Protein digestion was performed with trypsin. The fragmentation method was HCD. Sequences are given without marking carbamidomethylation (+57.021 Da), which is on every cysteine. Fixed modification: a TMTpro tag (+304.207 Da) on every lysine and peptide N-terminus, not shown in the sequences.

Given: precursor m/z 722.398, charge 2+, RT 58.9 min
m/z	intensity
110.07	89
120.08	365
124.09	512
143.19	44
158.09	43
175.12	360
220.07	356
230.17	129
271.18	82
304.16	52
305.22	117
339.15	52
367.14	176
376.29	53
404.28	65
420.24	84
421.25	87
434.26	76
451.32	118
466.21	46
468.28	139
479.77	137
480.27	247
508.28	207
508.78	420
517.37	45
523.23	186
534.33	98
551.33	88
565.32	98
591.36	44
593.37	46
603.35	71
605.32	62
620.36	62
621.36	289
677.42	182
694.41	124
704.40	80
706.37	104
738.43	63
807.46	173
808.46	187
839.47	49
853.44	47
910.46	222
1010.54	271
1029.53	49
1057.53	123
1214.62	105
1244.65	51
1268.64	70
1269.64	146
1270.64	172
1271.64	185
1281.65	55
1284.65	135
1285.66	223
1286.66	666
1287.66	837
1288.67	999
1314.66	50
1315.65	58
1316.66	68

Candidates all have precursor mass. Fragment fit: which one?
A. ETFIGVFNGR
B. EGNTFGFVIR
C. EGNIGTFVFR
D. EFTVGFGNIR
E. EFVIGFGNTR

Answer: B (EGNTFGFVIR).

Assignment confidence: high, 99%
Ion assignments: y1 (175.12) | y5 (591.36) | y6 (738.43) | y7 (839.47) | y7^2 (420.24) | y9 (1010.54) | b1 (434.26) | b3 (605.32) | b4 (706.37) | b5 (853.44) | b6 (910.46) | b7 (1057.53) | y1-17 (158.09) | y2-17 (271.18) | a7 (1029.53) | imm F (120.08) | intact tag (305.22)